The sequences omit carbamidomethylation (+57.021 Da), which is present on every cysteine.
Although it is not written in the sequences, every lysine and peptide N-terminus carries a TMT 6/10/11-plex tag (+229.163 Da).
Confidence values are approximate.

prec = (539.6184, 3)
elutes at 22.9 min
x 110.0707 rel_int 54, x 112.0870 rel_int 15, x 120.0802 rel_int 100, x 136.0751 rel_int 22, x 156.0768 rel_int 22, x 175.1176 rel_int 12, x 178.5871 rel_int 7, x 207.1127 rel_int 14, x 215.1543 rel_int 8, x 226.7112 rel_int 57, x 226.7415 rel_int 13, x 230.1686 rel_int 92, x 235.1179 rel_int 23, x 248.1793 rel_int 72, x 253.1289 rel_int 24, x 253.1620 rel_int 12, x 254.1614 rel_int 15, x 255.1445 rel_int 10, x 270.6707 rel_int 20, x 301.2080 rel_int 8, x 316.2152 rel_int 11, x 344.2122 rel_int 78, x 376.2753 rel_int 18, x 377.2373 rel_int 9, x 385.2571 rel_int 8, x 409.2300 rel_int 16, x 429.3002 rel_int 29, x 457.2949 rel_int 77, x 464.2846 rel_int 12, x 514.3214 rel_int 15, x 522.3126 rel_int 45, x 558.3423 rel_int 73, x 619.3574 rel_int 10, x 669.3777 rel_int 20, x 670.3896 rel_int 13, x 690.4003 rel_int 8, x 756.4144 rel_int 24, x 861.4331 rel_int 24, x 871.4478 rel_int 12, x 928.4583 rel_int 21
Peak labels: y1+ at 156.0768, y2+ at 253.1289, y3+ at 409.2300, y4+ at 522.3126, y5+ at 669.3777, y6+ at 756.4144, y7+ at 871.4478, y8+ at 928.4583, b1+ at 344.2122, b2+ at 457.2949, b3+ at 558.3423, b6+ at 861.4331, y2-H2O+ at 235.1179, a1+ at 316.2152, a2+ at 429.3002, RP internal at 254.1614, immonium H at 110.0707, immonium R-NH3 at 112.0870, immonium F at 120.0802, intact tag at 230.1686, y5+ 13C at 670.3896
First choice: NITMGDSFIRPH
Reliability: confident, 99%
Other contenders: -
Modified residues: only the fixed ones
Elemental formula: C68[13C]4H114N19[15N]O20S
Theoretical neutral mass: 1615.8344 Da
Mass error: -0.6 ppm
Bonds covered: 11 of 11
Observed mass: 1615.833 Da
Specificity: one end was not made by the enzyme
Stretches of unproven order: none

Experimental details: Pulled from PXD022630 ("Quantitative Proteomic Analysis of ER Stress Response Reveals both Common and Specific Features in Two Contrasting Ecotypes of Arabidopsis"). Organism of origin: Arabidopsis thaliana. Sample conditions: material: whole seedlings. Proteolysis: trypsin. Instrument: Q Exactive; fragmentation: HCD.